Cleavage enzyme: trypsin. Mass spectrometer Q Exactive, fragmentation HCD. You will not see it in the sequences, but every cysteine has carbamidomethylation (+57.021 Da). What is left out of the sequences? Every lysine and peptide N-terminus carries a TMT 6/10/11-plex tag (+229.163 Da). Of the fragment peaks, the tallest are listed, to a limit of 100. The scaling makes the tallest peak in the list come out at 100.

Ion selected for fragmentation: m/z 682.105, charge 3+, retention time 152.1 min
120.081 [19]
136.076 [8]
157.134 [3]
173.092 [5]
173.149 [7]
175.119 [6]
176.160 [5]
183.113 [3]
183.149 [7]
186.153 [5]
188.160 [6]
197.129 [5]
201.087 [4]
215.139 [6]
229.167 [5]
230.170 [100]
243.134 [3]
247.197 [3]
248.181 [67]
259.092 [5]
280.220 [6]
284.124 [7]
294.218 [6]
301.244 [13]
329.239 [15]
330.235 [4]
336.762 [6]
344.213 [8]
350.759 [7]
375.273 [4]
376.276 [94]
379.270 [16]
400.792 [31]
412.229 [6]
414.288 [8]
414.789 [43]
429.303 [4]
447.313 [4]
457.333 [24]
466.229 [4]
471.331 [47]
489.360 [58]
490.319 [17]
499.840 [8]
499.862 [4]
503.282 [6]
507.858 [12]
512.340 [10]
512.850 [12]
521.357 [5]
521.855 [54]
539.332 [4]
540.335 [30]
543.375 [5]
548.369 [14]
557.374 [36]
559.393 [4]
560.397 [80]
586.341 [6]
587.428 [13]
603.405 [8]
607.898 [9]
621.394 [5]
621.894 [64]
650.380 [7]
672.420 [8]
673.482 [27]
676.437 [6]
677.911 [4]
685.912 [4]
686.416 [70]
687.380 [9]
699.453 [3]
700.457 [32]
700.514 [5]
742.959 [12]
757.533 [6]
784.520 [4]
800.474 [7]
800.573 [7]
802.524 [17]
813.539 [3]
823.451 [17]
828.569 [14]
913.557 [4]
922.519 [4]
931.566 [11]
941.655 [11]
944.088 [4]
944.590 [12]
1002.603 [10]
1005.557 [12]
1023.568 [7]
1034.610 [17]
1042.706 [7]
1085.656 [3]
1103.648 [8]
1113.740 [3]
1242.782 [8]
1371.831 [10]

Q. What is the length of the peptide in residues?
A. It contains 13 residues.

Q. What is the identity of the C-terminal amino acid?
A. Lysine, i.e. K.

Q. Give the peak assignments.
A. 173.09: internal TA, 197.13: internal LT-H2O, 201.09: internal AE, 215.14: internal LT, 230.17: intact tag, 243.13: internal EI, 259.09: internal EE, 294.22: b1^2, 350.76: b2^2, 376.28: y1, 379.27: b3^2, 414.79: b4^2, 471.33: b5^2, 489.36: y2, 512.85: b6-H2O^2, 521.86: b6^2, 543.38: y3-NH3, 548.37: b7-H2O^2, 557.37: b7^2, 560.40: y3, 587.43: b1, 621.89: b8^2, 673.48: y4, 686.42: b9^2, 700.51: b2, 742.96: b10^2, 757.53: b3, 784.52: y5-H2O, 800.57: a4, 802.52: y5, 828.57: b4, 913.56: y6-H2O, 931.57: y6, 941.66: b5, 1002.60: y7, 1042.71: b6, 1103.65: y8, 1113.74: b7, 1242.78: b8, 1371.83: b9

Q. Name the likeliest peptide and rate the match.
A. KLGALTAEEIALK
Confidence: confident

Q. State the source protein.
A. KRR1 small subunit processome component homolog (KRR1, Q13601), residues 357 to 369.

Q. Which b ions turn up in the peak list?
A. b1, b2, b3, b4, b5, b6, b7, b8, b9 and b10.

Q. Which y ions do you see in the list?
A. y1, y2, y3, y4, y5, y6, y7 and y8.

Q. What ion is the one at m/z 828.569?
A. The signal at m/z 828.569 is annotated b4: the first 4 residues (KLGA), charge 1+.